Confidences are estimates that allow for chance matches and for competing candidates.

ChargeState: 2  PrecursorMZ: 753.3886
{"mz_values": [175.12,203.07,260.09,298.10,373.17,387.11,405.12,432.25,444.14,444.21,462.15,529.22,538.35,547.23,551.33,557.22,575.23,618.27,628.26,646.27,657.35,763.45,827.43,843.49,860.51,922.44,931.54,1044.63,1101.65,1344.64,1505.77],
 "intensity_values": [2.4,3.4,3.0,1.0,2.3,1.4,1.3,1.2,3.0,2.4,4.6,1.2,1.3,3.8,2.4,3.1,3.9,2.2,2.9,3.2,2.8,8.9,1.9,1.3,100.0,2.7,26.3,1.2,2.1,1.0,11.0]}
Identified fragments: y1 = 175.12 | y4 = 538.35 | y6 = 763.45 | y7 = 860.51 | y8 = 931.54 | y9 = 1044.63 | y10 = 1101.65 | y10^2 = 551.33 | b2 = 203.07 | b4 = 405.12 | b5 = 462.15 | b6 = 575.23 | b7 = 646.27 | y7-NH3 = 843.49 | b4-H2O = 387.11 | b5-H2O = 444.14 | b6-H2O = 557.22 | b7-H2O = 628.26 | a6 = 547.23 | a7 = 618.27 | parent = 1505.77 | internal SDG = 260.09 | internal SDGL = 373.17
What it could be:
1) SDSDGLAPPQHLIR: 99%
Mass error: -0.5 ppm | Share of listed intensity explained: 93% | Backbone bonds with an ion: 8 of 13 | From protein: Cellular tumor antigen p53 (TP53, P04637) | Taxon: Homo sapiens | Termini: one end was not made by the enzyme

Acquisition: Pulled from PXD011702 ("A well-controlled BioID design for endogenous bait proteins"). organism=Homo sapiens. Sample conditions: strain: HCT116; material: cells; treatment: doxorubicin and biotin; dose: doxorubicin 1 µM; biotin 50 µM; time: 24 h; medium: McCoy's 5A with dialyzed FBS; extract: streptavidin enrichment of biotinylated proteins. The peptides result from digestion with trypsin. Data were collected on Q Exactive. The peak lists were processed by MaxQuant, which moves fragments of known charge to their 1+ m/z.